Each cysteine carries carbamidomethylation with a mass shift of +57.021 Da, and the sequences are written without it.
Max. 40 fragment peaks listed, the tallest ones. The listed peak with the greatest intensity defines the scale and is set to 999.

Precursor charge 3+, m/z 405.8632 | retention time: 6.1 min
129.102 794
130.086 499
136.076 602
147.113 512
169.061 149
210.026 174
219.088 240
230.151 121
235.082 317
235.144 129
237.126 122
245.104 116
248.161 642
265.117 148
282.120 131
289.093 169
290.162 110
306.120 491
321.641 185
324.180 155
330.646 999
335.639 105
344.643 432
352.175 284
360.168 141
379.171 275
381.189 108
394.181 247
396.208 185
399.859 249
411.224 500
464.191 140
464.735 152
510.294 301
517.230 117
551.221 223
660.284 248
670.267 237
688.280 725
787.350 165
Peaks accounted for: 147.113 [y1], 248.161 [y2], 411.224 [y3], 510.294 [y4], 324.180 [y5^2], 396.208 [y7^2], 464.735 [y8^2], 129.102 [y1-H2O], 130.086 [y1-NH3], 230.151 [y2-H2O], 169.061 [b2-H2O], 464.191 [b5-H2O], 551.221 [b6-H2O], 688.280 [b7-H2O], 344.643 [b7-H2O^2], 787.350 [b8-H2O], 394.181 [b8-H2O^2], 399.859 [p-H2O^3], 237.126 [int YT-CO], 265.117 [int YT], 282.120 [int HGS], 381.189 [int GSHV], 136.076 [imm. Y]
Best candidate: EGTHGSHVYTK
Assignment confidence: near certain
Formula: C52H78N16O18
Source protein: Pregnancy zone protein (PZP, P20742)
Position in protein: 1143-1153
Protein's organism: Homo sapiens
Observed mass: 1214.568 Da

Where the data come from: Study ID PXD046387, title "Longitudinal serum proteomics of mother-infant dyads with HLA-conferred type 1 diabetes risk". This sample is of Homo sapiens origin. Recorded for this sample: material: serum; clinical group: HLA-conferred type 1 diabetes risk; time: time of delivery. Protease: trypsin. Instrument used: Q Exactive HF. Fragmentation used: HCD.